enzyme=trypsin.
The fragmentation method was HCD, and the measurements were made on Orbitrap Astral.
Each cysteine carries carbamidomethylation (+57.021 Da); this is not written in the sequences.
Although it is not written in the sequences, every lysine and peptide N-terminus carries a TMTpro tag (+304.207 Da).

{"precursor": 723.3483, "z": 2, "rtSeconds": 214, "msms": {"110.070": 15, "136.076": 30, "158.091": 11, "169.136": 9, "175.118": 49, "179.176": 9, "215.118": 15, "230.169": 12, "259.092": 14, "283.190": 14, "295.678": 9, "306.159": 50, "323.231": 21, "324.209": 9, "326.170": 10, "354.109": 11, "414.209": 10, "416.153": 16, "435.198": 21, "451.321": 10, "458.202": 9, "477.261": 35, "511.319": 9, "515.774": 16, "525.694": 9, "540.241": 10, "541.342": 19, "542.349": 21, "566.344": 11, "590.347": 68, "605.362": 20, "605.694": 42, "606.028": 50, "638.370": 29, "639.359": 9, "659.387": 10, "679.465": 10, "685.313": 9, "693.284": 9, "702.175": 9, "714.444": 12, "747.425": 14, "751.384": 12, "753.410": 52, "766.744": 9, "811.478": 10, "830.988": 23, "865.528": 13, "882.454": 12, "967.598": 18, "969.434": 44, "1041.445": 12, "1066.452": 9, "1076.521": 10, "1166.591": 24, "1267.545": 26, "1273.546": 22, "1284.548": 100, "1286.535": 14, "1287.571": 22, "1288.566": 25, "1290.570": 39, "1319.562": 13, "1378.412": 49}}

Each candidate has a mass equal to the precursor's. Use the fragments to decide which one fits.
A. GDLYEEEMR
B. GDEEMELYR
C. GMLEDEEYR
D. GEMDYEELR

A, that is, GDLYEEEMR.

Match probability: 99%
Assignments:
136.08  imm Y
158.09  y1-17
175.12  y1
306.16  y2
435.20  y3
477.26  b2
590.35  b3
693.28  y5
753.41  b4
882.45  b5
969.43  y7
1066.45  y8-18